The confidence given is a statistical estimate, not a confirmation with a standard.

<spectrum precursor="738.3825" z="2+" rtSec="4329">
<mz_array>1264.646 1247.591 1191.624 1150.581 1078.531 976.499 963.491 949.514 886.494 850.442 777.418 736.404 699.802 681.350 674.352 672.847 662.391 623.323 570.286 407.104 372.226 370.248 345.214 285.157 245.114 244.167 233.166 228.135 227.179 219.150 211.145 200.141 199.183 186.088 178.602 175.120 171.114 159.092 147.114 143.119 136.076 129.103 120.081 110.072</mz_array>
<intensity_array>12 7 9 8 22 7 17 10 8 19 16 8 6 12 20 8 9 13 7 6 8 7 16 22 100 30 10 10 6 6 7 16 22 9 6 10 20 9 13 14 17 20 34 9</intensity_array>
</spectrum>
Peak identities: y1 +K (147.114), y2 +P (244.167), y3 +T (345.214), y6 +GFL (662.391), y7 +D (777.418), y8 +W (963.491), y9 +D (1078.531), y10 +L (1191.624), b2 +VA (171.114), b3 +N (285.157), y1-18 (129.103), b6-18 (681.350), a2 (143.119), immonium F (120.081), immonium W (159.092)
Candidates, best first:
1. VANLDWDGFLTPK, 99%
Mods: none
Formula: C69H102N16O20
Matched intensity: 41%
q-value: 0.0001
Source protein: Protein PET130 (PET130, P47065)
Species: Saccharomyces cerevisiae
Observed mass: 1474.750 Da
Order not shown by the fragments: V1-A2, G8-L10

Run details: Source organism: Saccharomyces cerevisiae. Experimental condition: material: mitochondria; genotype: fmp40 deletion; method: Orbitrap Exploris 480, DDA positive mode. The digestion used trypsin. The peptide ions were fragmented by HCD.